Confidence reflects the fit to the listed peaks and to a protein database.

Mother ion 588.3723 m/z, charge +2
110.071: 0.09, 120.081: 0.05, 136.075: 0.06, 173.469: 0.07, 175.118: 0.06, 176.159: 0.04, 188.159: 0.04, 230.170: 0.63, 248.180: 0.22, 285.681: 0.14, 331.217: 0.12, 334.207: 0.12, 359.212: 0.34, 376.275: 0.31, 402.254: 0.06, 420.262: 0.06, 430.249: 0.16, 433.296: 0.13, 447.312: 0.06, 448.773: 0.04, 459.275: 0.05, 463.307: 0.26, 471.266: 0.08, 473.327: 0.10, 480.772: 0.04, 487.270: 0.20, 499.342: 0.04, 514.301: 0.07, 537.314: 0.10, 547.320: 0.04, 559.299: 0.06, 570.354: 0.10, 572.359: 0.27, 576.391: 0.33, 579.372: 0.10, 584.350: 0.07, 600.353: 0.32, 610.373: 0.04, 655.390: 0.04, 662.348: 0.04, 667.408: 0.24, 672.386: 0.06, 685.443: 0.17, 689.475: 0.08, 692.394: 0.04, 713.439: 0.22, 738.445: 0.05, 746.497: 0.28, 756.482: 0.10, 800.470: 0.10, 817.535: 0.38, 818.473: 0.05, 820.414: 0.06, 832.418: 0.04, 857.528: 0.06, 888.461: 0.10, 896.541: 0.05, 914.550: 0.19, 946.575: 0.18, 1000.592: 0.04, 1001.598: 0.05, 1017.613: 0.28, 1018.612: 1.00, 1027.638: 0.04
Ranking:
* [TMT6plex]-EAGILSK[TMT6plex] | 0.99
Modified residues: a TMT 6/10/11-plex tag on the N-terminus and a TMT 6/10/11-plex tag on K7; Formula: C47[13C]8H96N10[15N]2O15; Calculated monoisotopic mass: 1174.7327 Da; Intensity explained: 48%; Bonds covered: 6 of 6; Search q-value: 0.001; Species: Chaetomium thermophilum
Annotation:
110.071: 0.09 "none", 120.081: 0.05 "none", 136.075: 0.06 "none", 173.469: 0.07 "none", 175.118: 0.06 "none", 176.159: 0.04 "none", 188.159: 0.04 "none", 230.170: 0.63 "tag ion", 248.180: 0.22 "none", 285.681: 0.14 "none", 331.217: 0.12 "a1", 334.207: 0.12 "none", 359.212: 0.34 "b1", 376.275: 0.31 "y1", 402.254: 0.06 "a2", 420.262: 0.06 "none", 430.249: 0.16 "b2", 433.296: 0.13 "none", 447.312: 0.06 "none", 448.773: 0.04 "none", 459.275: 0.05 "a3", 463.307: 0.26 "y2", 471.266: 0.08 "none", 473.327: 0.10 "none", 480.772: 0.04 "none", 487.270: 0.20 "b3", 499.342: 0.04 "none", 514.301: 0.07 "none", 537.314: 0.10 "none", 547.320: 0.04 "none", 559.299: 0.06 "none", 570.354: 0.10 "none", 572.359: 0.27 "a4", 576.391: 0.33 "y3", 579.372: 0.10 "parent-H2O++", 584.350: 0.07 "none", 600.353: 0.32 "b4", 610.373: 0.04 "none", 655.390: 0.04 "none", 662.348: 0.04 "none", 667.408: 0.24 "none", 672.386: 0.06 "none", 685.443: 0.17 "a5", 689.475: 0.08 "y4", 692.394: 0.04 "none", 713.439: 0.22 "b5", 738.445: 0.05 "none", 746.497: 0.28 "y5", 756.482: 0.10 "none", 800.470: 0.10 "b6", 817.535: 0.38 "y6", 818.473: 0.05 "none", 820.414: 0.06 "none", 832.418: 0.04 "none", 857.528: 0.06 "none", 888.461: 0.10 "none", 896.541: 0.05 "none", 914.550: 0.19 "none", 946.575: 0.18 "none", 1000.592: 0.04 "none", 1001.598: 0.05 "none", 1017.613: 0.28 "none", 1018.612: 1.00 "none", 1027.638: 0.04 "none"

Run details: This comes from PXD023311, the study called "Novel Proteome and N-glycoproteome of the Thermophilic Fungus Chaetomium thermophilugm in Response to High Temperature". Sample species: Thermochaetoides thermophila. Experimental condition: strain: CGMCC 3.17990; material: mycelium; medium: CCM medium; time: 3 days growth; temperature: 30, 50 and 55 °C mixed in one TMT set; fraction: 5. The sample was digested using trypsin. The mass spectrometer used was Q Exactive Plus, with HCD as the fragmentation method.